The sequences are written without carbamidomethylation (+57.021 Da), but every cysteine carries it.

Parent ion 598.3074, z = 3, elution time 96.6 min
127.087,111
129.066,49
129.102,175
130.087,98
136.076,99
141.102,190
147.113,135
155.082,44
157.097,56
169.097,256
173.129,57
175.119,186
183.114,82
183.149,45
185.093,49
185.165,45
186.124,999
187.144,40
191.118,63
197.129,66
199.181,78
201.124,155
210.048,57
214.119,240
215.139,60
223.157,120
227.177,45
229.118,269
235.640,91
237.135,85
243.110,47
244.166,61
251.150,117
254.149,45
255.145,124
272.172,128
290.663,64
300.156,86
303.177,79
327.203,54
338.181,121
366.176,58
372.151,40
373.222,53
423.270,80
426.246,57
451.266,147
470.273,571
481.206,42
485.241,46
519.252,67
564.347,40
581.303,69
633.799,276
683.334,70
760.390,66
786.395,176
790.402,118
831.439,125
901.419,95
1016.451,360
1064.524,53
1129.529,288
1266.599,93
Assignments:
mz,ion
175.119,y1 +R
272.172,y2 +P
373.222,y3 +T
470.273,y4 +P
235.640,y4^2
786.395,y7 +GMQ
901.419,y8 +D
1016.451,y9 +D
1129.529,y10 +I
1266.599,y11 +H
633.799,y11^2
683.334,y12^2 +V
790.402,y14^2 +LT
214.119,b2 +NV
327.203,b3 +L
255.145,y2-17
581.303,y5-17
290.663,y5-18^2
186.124,a2
173.129,TV-28 internal
183.114,TV-18 internal
187.144,LT-28 internal
197.129,LT-18 internal
201.124,TV internal
215.139,LT internal
223.157,HI-28 internal
229.118,ID internal
237.135,VH internal
251.150,HI internal
338.181,TVH internal
366.176,HID internal
451.266,LTVH internal
481.206,HIDD internal
First choice: NVLTVHIDDGMQPTPR - 99%
PTMs: none; Formula: C76H125N23O25S; Explained intensity: 69%; Bond coverage: 12 of 15; Protein's organism: Caenorhabditis elegans; Residues the ladder does not order: N1-V2, G10-Q12

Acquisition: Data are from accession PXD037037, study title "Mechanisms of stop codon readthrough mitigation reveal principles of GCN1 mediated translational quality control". The study's record names Caenorhabditis elegans and Homo sapiens. The protease used was trypsin. Acquisition: HCD on Q Exactive HF.